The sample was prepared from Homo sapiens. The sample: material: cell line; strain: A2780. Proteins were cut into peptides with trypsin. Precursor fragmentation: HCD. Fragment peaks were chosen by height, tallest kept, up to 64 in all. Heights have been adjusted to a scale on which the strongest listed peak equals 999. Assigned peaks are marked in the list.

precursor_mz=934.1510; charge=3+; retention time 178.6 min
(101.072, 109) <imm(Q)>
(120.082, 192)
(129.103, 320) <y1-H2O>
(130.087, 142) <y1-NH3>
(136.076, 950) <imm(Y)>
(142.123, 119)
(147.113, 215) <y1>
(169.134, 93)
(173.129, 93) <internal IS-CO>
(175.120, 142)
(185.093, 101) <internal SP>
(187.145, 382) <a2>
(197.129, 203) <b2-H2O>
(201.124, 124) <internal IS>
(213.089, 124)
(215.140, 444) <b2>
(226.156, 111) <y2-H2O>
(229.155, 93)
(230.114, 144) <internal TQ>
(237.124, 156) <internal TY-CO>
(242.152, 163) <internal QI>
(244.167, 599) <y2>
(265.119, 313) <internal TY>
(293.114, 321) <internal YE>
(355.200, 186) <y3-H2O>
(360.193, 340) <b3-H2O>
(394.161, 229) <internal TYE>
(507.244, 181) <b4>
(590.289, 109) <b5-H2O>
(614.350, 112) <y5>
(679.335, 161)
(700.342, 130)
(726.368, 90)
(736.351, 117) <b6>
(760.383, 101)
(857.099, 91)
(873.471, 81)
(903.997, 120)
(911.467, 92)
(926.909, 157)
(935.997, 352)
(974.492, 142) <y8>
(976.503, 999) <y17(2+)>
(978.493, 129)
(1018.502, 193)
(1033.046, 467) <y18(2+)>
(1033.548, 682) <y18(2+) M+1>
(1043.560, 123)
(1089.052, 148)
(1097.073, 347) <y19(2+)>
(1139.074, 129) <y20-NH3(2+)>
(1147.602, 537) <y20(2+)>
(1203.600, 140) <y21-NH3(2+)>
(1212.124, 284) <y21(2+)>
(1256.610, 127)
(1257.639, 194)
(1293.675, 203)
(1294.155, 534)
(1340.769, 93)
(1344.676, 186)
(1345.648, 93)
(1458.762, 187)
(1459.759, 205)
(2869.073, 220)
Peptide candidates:
1. ITYETQISPRPQPESVSC[Carbamidomethyl]ILQEPK (90%)
Error: +7.1 ppm; Cleavages seen: 10 of 23; Protein's organism: Homo sapiens; Residues whose order the peaks leave open: I1-T2, S8-V16, S17-I19, L20-E22